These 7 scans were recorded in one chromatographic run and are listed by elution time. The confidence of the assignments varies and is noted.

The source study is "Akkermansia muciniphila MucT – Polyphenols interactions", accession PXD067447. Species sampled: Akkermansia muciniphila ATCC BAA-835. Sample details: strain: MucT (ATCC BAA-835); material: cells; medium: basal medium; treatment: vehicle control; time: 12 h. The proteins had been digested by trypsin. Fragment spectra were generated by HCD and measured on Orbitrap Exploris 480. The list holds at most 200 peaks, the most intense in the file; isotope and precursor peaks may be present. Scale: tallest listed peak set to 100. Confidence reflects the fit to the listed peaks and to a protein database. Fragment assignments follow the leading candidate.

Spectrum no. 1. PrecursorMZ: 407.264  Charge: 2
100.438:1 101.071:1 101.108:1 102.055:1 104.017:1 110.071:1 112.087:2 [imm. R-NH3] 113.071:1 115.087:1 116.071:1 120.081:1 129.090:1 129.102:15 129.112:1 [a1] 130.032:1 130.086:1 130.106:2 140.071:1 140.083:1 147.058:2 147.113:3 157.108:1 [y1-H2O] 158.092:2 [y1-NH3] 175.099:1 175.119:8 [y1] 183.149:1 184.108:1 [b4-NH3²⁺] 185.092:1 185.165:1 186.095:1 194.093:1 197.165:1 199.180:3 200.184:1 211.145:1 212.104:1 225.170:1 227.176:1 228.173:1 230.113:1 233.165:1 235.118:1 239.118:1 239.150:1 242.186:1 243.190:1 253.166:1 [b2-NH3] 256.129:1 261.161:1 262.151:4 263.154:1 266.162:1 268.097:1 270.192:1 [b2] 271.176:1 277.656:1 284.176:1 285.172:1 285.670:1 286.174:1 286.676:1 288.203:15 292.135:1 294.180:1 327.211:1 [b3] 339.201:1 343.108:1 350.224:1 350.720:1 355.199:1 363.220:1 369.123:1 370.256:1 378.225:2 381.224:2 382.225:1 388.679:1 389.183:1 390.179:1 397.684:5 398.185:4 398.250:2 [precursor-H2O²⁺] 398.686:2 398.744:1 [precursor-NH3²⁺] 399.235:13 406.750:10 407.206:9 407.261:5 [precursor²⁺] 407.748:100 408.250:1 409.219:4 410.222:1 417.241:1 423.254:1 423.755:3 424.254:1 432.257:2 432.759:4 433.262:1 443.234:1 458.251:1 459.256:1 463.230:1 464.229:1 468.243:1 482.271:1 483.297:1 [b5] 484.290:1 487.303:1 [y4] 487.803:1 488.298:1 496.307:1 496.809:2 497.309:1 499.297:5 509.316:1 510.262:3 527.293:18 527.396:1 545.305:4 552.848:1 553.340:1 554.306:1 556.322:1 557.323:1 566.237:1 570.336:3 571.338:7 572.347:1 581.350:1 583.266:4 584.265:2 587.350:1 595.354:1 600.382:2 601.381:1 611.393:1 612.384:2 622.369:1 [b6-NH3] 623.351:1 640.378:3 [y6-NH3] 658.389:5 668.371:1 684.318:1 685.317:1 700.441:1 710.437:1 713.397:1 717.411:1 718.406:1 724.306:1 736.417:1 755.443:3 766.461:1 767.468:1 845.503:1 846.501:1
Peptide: RLGGVRR [0.40]; alternatively anything else [0.60]

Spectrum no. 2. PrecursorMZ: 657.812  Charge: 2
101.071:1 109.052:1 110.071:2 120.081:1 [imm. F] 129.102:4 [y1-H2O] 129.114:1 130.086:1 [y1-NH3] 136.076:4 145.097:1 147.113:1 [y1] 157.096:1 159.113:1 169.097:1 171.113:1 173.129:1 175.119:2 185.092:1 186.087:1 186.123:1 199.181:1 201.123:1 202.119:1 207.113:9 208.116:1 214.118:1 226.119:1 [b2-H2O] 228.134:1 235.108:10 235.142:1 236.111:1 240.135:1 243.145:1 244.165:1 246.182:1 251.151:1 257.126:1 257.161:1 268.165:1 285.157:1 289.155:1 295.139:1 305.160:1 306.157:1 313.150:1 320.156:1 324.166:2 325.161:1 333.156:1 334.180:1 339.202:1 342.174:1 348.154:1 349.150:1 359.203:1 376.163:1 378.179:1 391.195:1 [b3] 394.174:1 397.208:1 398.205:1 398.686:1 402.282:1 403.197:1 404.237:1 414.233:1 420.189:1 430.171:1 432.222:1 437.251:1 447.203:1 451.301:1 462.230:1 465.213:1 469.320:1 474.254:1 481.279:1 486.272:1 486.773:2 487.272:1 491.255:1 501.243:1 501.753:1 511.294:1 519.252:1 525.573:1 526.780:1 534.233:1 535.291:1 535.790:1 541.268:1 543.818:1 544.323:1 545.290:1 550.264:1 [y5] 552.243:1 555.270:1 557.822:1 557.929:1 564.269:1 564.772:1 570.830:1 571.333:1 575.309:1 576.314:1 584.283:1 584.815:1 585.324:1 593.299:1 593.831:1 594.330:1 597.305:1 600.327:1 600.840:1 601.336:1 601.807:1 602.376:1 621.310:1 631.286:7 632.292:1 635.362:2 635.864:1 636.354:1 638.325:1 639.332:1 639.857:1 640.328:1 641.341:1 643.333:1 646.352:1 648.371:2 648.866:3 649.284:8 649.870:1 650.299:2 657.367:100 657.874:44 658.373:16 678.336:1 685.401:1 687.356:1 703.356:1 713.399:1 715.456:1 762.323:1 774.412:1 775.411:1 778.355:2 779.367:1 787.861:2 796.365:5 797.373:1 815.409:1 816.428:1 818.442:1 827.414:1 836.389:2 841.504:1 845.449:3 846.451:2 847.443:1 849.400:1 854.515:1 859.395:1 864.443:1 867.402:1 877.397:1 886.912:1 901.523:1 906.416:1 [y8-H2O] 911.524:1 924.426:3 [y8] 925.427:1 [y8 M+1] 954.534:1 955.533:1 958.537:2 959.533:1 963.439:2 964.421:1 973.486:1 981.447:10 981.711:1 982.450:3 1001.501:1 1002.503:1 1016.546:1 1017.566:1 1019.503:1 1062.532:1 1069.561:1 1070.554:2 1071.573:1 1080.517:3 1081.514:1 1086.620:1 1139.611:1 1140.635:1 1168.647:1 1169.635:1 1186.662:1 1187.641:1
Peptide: KDFSTWGNTMK [0.35]; alternatively anything else [0.65]

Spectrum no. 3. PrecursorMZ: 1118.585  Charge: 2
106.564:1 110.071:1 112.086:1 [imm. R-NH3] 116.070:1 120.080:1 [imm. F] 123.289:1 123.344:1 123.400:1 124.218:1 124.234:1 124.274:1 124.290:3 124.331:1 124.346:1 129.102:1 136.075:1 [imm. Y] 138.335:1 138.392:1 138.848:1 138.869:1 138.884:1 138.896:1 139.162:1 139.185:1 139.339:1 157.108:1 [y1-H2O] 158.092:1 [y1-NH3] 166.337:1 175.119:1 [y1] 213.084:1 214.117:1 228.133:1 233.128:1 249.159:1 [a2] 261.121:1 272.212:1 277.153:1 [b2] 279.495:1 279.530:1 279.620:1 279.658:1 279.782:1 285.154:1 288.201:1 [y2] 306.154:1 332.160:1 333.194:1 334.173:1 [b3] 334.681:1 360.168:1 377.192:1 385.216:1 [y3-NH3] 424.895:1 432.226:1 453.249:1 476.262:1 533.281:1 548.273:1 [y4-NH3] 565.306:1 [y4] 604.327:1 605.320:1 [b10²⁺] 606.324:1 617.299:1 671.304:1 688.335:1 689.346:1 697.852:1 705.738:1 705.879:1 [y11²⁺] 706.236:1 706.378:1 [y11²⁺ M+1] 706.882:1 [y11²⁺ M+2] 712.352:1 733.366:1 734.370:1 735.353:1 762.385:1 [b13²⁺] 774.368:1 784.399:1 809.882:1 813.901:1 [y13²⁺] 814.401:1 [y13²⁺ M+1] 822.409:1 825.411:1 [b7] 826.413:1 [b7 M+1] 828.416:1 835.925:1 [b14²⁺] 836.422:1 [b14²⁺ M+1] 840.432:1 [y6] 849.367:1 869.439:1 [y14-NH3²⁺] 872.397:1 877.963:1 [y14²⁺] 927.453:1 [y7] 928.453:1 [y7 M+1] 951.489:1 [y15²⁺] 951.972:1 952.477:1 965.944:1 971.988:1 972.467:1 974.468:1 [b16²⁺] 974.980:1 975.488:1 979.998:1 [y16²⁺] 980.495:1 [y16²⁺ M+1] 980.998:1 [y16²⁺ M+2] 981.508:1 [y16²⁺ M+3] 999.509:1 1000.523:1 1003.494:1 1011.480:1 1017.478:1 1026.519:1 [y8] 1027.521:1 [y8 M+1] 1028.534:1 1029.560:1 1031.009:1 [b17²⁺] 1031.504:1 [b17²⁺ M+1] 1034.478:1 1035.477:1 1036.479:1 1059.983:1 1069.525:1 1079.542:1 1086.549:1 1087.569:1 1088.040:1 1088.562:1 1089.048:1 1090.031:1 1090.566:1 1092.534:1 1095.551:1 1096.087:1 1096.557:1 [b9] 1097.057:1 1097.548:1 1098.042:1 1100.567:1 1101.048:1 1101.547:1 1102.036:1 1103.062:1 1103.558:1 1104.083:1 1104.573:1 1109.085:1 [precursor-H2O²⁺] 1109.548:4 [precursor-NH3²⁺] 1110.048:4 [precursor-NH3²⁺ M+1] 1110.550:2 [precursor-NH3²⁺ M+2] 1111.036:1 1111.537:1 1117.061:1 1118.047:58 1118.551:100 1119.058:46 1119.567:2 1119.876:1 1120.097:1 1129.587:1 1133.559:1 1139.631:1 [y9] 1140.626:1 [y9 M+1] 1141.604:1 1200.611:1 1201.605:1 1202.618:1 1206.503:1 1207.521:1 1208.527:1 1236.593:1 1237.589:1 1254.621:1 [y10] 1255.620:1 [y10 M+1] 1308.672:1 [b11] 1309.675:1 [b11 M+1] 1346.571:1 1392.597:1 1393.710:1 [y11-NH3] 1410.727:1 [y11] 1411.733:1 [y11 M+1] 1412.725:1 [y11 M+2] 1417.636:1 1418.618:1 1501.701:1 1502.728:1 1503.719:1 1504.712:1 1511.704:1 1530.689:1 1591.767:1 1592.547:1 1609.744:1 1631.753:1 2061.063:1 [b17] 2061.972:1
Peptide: YLGFKTDRDIVSQFYNIR at M+1 [0.90]
Apparently also in the isolation window: VNAFANALARGDWDEAGVAMR, 2+, precursor 1117.54. Ions: b2 214.117, b3 285.154, y3 377.192, y4 476.262, y5 533.281, b6 617.299, b7 688.335, y7 733.366, b12 1200.611, b14 1501.701

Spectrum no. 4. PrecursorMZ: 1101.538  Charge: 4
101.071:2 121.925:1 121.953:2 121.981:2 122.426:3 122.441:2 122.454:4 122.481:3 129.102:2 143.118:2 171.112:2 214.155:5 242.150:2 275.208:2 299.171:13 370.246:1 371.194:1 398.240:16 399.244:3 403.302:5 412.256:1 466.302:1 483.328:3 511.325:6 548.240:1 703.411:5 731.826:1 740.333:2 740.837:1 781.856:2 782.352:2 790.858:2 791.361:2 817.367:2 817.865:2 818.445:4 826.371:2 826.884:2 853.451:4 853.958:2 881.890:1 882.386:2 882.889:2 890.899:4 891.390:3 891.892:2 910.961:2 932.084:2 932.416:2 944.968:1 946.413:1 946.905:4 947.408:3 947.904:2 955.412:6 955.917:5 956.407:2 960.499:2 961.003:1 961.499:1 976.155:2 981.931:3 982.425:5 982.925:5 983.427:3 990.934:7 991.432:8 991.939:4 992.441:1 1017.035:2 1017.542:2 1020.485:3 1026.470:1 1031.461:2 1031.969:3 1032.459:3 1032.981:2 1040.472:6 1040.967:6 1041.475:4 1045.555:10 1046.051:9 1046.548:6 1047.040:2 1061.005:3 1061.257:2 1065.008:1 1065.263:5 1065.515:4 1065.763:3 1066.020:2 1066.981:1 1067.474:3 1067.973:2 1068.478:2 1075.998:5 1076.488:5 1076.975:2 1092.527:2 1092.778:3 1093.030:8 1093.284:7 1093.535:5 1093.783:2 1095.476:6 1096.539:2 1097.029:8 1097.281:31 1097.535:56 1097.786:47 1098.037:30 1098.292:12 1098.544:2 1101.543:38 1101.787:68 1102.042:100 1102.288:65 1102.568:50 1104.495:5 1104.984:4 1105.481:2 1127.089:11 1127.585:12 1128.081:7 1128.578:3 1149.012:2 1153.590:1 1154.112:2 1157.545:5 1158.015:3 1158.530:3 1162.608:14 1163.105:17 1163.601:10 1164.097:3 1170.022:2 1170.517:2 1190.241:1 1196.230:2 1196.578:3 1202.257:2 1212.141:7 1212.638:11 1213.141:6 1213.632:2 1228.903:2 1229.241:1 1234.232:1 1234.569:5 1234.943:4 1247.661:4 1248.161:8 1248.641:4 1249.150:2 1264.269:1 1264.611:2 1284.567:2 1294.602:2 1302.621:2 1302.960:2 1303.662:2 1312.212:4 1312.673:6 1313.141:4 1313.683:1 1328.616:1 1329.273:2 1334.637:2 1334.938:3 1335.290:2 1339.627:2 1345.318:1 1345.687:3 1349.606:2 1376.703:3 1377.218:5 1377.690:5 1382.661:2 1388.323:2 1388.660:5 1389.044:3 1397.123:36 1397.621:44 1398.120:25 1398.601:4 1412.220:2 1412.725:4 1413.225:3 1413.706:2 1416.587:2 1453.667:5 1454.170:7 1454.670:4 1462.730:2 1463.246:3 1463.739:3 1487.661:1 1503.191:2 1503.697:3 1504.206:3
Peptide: unknown

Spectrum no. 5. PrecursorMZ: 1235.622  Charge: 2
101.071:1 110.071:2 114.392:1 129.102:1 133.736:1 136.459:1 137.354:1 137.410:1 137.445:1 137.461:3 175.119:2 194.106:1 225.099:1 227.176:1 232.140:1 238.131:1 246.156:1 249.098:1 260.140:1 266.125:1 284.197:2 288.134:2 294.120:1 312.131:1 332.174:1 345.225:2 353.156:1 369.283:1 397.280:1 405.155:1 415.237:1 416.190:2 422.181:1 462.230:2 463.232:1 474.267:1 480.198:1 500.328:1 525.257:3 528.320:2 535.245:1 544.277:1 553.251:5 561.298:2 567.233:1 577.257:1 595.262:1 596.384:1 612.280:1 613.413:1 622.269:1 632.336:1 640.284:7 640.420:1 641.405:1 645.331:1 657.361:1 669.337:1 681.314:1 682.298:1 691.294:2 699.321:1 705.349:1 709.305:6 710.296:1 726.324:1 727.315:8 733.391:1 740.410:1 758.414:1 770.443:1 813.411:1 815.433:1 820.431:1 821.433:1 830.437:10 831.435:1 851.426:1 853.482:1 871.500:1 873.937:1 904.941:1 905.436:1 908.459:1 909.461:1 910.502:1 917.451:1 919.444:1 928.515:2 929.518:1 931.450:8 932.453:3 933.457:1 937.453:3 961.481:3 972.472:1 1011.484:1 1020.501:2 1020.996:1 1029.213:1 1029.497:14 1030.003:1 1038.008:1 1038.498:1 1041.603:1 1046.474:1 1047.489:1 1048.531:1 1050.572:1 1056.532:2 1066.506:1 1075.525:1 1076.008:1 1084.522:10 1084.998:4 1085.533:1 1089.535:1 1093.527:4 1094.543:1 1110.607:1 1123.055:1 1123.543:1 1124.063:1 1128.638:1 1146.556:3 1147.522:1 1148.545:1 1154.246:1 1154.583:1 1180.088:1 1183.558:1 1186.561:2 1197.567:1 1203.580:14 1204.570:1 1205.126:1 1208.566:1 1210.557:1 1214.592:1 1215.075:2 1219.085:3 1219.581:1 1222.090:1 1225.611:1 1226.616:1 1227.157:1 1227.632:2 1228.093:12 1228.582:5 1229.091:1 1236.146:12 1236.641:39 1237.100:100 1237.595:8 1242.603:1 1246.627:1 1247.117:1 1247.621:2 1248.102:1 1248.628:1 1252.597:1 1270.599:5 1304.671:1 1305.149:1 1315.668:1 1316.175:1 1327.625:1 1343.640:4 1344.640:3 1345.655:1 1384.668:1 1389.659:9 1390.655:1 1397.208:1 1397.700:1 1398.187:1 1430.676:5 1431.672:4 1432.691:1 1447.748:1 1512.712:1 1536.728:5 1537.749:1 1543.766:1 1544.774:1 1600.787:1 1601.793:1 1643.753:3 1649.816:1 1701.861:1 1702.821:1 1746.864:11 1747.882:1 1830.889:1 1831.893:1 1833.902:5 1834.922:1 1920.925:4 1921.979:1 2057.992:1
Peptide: none found

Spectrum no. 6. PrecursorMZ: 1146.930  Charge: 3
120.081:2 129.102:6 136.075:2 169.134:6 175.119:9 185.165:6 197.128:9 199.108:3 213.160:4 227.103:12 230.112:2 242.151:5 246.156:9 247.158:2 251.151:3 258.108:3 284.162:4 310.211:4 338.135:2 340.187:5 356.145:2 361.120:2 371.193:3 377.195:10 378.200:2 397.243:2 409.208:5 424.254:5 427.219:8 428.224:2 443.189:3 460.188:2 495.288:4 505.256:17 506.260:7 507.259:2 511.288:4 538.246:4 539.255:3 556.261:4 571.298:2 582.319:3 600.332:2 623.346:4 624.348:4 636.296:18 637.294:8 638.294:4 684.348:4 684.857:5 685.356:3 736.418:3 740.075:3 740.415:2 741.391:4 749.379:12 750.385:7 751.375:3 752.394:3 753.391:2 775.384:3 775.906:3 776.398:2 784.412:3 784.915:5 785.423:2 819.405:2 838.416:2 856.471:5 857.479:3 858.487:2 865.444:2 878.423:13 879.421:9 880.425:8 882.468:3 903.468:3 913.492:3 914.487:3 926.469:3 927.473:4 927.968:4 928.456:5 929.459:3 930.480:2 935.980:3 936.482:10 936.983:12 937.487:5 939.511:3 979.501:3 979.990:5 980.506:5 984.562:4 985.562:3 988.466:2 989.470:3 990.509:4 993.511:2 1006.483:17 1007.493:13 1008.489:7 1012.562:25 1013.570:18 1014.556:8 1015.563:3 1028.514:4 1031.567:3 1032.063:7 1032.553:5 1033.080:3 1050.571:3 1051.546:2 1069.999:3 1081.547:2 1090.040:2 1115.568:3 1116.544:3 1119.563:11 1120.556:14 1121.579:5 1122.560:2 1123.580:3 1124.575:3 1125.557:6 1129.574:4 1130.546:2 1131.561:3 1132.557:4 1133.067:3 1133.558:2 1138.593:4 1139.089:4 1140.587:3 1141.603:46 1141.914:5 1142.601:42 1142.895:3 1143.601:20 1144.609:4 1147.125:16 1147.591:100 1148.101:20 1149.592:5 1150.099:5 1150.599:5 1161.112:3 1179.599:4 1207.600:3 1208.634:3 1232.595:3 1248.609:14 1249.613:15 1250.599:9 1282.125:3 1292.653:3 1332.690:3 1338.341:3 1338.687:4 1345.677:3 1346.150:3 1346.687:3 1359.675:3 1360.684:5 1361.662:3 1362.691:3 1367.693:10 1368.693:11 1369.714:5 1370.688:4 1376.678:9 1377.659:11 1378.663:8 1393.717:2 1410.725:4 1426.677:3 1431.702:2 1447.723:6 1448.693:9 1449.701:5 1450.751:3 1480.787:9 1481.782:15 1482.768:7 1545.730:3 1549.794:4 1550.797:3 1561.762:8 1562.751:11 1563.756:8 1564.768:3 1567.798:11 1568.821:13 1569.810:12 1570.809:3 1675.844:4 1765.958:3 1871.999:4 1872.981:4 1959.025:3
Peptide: unknown

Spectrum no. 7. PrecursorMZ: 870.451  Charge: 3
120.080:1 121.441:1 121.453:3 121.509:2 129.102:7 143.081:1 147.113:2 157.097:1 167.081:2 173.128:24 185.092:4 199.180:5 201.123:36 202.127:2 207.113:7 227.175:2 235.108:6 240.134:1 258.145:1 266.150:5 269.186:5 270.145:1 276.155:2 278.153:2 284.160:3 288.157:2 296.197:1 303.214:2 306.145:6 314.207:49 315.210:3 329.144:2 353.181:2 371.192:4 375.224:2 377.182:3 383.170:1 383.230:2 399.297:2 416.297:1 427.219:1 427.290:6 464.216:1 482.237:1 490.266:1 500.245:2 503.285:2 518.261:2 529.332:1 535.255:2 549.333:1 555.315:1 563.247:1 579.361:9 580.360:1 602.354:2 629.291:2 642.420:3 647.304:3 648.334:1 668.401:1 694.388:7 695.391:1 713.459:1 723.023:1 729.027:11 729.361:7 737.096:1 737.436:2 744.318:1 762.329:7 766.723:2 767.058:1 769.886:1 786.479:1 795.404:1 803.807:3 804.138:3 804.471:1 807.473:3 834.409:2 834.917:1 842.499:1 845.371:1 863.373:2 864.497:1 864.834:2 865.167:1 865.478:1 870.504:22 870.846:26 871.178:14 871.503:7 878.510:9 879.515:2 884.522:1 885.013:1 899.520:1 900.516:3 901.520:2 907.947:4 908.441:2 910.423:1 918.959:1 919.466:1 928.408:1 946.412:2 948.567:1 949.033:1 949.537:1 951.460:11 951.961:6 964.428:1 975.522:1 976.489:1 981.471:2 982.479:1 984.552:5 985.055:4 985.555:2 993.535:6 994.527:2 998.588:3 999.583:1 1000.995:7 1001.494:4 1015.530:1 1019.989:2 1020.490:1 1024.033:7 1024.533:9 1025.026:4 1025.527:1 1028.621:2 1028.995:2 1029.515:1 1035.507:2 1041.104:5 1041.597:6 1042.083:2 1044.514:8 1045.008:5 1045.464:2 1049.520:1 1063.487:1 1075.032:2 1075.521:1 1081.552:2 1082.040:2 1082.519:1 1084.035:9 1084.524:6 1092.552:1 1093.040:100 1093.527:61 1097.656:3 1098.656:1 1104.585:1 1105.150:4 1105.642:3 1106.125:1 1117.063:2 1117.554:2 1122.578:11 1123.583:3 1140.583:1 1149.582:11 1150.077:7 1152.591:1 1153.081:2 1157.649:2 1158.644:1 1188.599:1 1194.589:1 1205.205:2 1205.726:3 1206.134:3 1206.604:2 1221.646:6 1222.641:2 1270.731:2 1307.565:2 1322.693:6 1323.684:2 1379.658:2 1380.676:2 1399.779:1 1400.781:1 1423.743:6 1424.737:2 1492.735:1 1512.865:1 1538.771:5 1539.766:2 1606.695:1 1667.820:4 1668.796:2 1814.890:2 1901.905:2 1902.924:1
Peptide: unknown
Some peaks fit a peptide that may have been co-isolated: SIIIPSVSFEDTTVEDAIDYLRK, 3+, precursor 871.12. Ions: y1 147.113, b2 201.123, y2 303.214, b3 314.207, y3 416.297, b4 427.290, y4 579.361, y5 694.388, y6 807.473, y7 878.510, y8 993.535, y9 1122.578, y10 1221.646, y11 1322.693, y12 1423.743, y13 1538.771, y14 1667.820, y15 1814.890, y16 1901.905